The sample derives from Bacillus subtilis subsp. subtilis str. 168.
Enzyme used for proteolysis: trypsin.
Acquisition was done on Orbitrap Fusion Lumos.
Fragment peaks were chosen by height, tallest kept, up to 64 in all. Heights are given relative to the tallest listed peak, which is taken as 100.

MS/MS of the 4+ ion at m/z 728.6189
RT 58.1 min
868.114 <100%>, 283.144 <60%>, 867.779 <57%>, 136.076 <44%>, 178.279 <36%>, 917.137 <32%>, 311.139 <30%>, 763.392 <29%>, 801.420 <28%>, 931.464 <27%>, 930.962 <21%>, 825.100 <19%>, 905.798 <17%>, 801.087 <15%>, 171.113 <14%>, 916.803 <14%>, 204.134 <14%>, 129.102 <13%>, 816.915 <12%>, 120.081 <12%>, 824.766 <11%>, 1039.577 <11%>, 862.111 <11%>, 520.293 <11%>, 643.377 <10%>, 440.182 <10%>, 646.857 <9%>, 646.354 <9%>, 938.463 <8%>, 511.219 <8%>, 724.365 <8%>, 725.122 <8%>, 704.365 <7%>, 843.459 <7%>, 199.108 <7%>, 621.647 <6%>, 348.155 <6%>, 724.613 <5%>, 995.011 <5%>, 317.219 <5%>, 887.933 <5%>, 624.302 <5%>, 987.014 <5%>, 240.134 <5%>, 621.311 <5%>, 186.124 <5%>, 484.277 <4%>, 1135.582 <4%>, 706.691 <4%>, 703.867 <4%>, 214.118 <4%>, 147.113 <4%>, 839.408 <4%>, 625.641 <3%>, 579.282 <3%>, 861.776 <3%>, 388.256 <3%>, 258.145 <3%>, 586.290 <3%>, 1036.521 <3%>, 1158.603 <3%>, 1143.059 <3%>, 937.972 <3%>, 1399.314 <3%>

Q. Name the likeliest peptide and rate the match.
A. YFEALGLEKPMPEDGYRGEDIIAIGK (prob. 99%)

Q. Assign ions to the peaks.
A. y24(3+)+i (868.114) | a2 (283.144) | y24(3+) (867.779) | imm. Y (136.076) | y25(3+)+i (917.137) | b2 (311.139) | y21(3+) (763.392) | y22(3+)+i (801.420) | y17(2+)+i (931.464) | y17(2+) (930.962) | y23(3+)+i (825.100) | y22(3+) (801.087) | int. LG (171.113) | y25(3+) (916.803) | y2 (204.134) | y1-H2O (129.102) | y15(2+) (816.915) | imm. F (120.081) | y23(3+) (824.766) | b3 (440.182) | y12(2+)+i (646.857) | y12(2+) (646.354) | b4 (511.219) | p-NH3(4+) (724.365) | int. FEA (348.155) | p-NH3(4+)+i (724.613) | y18(2+) (995.011) | y3 (317.219) | b5 (624.302) | int. EK-H2O (240.134) | y2-H2O (186.124) | y21-H2O(2+) (1135.582) | y19(3+) (706.691) | y13(2+) (703.867) | y1 (147.113) | y4 (388.256) | int. EK (258.145)

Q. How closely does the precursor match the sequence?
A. -0.3 ppm, based on a calculated m/z of 728.6191.

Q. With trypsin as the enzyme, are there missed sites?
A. Uncut after R17; total 1.

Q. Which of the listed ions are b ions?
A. b2, b3, b4 and b5.

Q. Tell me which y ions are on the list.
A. y1, y2, y3, y4, y12, y13, y15, y17, y18, y19, y21, y22, y23, y24 and y25.